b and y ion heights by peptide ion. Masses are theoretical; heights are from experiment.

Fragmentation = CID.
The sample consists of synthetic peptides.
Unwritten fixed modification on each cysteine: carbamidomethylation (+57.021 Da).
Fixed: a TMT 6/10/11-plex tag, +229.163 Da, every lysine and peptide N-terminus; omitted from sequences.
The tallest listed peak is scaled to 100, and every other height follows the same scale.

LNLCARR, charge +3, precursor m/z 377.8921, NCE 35
166.1137	2	y2 2+
175.1190	43	y1
201.6322	10	y3 2+
281.6476	8	y4 2+
331.2201	4	y2
338.1896	8	y5 2+
343.2543	25	b1
395.2111	15	y6 2+
402.2572	13	y3
457.2972	98	b2
479.2787	100	b6 2+
562.2878	6	y4
570.3813	42	b3
730.4119	6	b4
801.4490	6	b5

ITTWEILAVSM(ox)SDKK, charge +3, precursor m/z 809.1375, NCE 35
343.2543	14	b1
367.2704	100	y2 2+
376.2757	14	y1
733.5336	29	y2
860.4716	43	b5
973.5556	29	b6
1025.5684	14	b14 2+
1042.0791	29	y14 2+
1086.6396	14	b7
1157.6768	14	b8
1256.7452	14	b9

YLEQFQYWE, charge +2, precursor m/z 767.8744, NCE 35
334.1397	31	y2
393.2336	9	b1
497.2031	19	y3
506.3176	16	b2
625.2617	10	y4
635.3602	10	b3
763.4188	1	b4
900.3887	4	y6
910.4872	16	b5
1029.4313	3	y7
1038.5458	47	b6
1142.5153	1	y8
1201.6091	100	b7
1387.6884	1	b8